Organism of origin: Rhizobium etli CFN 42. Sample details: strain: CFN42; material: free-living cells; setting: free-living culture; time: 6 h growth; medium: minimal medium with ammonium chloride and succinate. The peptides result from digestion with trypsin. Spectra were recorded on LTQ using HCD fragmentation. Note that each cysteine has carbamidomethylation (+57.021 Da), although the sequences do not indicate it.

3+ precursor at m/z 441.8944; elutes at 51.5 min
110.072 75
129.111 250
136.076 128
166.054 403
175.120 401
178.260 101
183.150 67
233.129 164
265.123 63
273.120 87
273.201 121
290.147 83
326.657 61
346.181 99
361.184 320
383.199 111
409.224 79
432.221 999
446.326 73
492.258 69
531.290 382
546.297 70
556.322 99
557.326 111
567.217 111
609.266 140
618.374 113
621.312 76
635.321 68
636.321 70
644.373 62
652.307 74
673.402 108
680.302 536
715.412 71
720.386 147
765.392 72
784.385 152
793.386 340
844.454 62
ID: LDNHEALVAADR
Match confidence: firm
Mass error: +2.6 ppm
Protein match: dihydrouracil dehydrogenase (NAD(+)) (RHE_CH03277, Q2K545)
Location: 29-40
Order not shown by the fragments: L1-H4
Labelled peaks:
110.072  imm(H)
175.120  y1
273.120  y2-17
290.147  y2
361.184  y3
432.221  y4
531.290  y5
609.266  b5
644.373  y6
652.307  a6
680.302  b6
715.412  y7
765.392  a7
793.386  b7
844.454  y8